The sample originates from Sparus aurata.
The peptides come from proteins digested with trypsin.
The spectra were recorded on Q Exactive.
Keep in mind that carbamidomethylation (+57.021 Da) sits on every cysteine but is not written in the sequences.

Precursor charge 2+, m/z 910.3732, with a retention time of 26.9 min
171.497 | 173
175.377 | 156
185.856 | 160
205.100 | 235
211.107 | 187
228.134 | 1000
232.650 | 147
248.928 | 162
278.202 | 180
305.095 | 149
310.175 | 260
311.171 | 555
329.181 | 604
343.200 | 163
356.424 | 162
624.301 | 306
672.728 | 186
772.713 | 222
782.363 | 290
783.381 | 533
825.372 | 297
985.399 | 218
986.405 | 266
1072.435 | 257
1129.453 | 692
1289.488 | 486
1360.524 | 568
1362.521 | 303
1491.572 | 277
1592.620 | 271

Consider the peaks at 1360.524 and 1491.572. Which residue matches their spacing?
That is a gap of 131.048, so it matches methionine (M) (residue mass 131.040).

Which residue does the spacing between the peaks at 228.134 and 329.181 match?
The step is 101.047; threonine (T) has residue mass 101.048 and matches it.

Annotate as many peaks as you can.
y2 +YK = 310.175 | y5 +ENA = 624.301 | y7 +SN = 825.372 | y8 +C = 985.399 | y9 +S = 1072.435 | y10 +G = 1129.453 | y11 +C = 1289.488 | y12 +A = 1360.524 | y13 +M = 1491.572 | y14 +T = 1592.620 | b2 +VQ = 228.134 | b3 +T = 329.181 | b2-NH3 = 211.107 | b3-H2O = 311.171 | y8 isotope = 986.405

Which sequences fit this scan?
VQTMACGSCSNENAYK (very high, 99%)

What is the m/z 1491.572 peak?
Peak at m/z 1491.572, assigned y13: the last 13 residues (MACGSCSNENAYK), charge 1+.

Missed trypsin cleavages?
Zero missed sites.

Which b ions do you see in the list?
b2 and b3.